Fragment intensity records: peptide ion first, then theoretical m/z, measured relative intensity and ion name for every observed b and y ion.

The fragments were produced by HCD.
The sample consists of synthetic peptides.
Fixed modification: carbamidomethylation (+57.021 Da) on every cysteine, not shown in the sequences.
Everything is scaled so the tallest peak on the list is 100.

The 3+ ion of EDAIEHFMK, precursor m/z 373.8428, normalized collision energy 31
-----
147.113; 90 "y1",
245.077; 7 "b2",
278.153; 42 "y2",
281.644; 30 "y4^2",
316.114; 1 "b3",
346.165; 50 "y5^2",
348.153; 1 "b6^2",
402.707; 94 "y6^2",
425.222; 55 "y3",
429.198; 1 "b4",
438.226; 59 "y7^2",
495.739; 26 "y8^2",
562.281; 64 "y4",
691.323; 100 "y5",
695.299; 2 "b6",
804.407; 14 "y6",
875.444; 1 "y7"
-----

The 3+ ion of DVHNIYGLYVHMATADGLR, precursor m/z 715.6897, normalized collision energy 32
-----
175.119; 35 "y1",
215.103; 5 "b2",
288.203; 2 "y2",
290.148; 1 "b5^2",
345.224; 97 "y3",
352.162; 83 "b3",
352.190; 1 "y7^2",
400.190; 4 "b7^2",
460.251; 7 "y4",
466.204; 39 "b4",
486.240; 68 "y9^2",
531.289; 14 "y5",
535.774; 21 "y10^2",
538.264; 3 "b9^2",
579.289; 39 "b5",
587.798; 1 "b10^2",
617.306; 8 "y11^2",
632.336; 38 "y6",
656.328; 15 "b11^2",
673.848; 4 "y12^2",
702.359; 14 "y13^2",
703.373; 100 "y7",
721.848; 6 "b12^2",
742.352; 9 "b6",
757.366; 4 "b13^2",
783.890; 36 "y14^2",
799.373; 24 "b7",
807.890; 1 "b14^2",
834.414; 99 "y8",
840.432; 15 "y15^2",
843.409; 1 "b15^2",
897.454; 33 "y16^2",
900.922; 2 "b16^2",
912.457; 38 "b8",
965.983; 4 "y17^2",
971.473; 78 "y9",
1015.517; 1 "y18^2",
1070.541; 27 "y10",
1075.521; 28 "b9",
1174.589; 22 "b10",
1233.604; 13 "y11",
1346.688; 3 "y12",
1403.710; 8 "y13"
-----

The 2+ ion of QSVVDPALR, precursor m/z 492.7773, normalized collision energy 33
-----
175.119; 100 "y1",
216.098; 28 "b2",
288.203; 6 "y2",
315.166; 15 "b3",
359.240; 6 "y3",
414.235; 6 "b4",
456.293; 55 "y4",
571.320; 12 "y5",
769.457; 43 "y7"
-----

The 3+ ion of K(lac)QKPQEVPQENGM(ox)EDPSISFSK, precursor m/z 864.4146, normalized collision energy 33
-----
147.113; 21 "y1",
234.145; 31 "y2",
329.182; 33 "b2",
381.213; 15 "y3",
406.219; 11 "b6^2",
457.277; 14 "b3",
468.245; 60 "y4",
765.414; 100 "y7",
811.431; 15 "b6",
880.441; 15 "y8",
910.499; 79 "b7",
1009.484; 25 "y9",
1135.611; 19 "b9",
1327.583; 13 "y12"
-----

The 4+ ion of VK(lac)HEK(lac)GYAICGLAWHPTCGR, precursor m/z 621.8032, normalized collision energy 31
-----
175.119; 92 "y1",
232.140; 11 "y2",
300.192; 6 "b2",
412.219; 23 "b6^2",
437.251; 14 "b3",
493.751; 28 "b7^2",
529.269; 22 "b8^2",
566.293; 39 "b4",
577.780; 46 "y10^2",
585.811; 22 "b9^2",
590.271; 30 "y5",
683.321; 3 "y17^3",
750.879; 21 "b12^2",
766.409; 20 "b5",
823.431; 71 "b6",
947.967; 4 "b15^2",
986.494; 61 "b7",
1057.531; 100 "b8",
1097.531; 2 "y9",
1154.552; 9 "y10",
1170.615; 1 "b9"
-----

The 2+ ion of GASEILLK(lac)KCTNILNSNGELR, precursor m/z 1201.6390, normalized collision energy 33
-----
129.066; 7 "b2",
175.119; 45 "y1",
216.098; 43 "b3",
288.203; 5 "y2",
345.140; 100 "b4",
458.225; 60 "b5",
571.309; 16 "b6",
1172.634; 62 "b10"
-----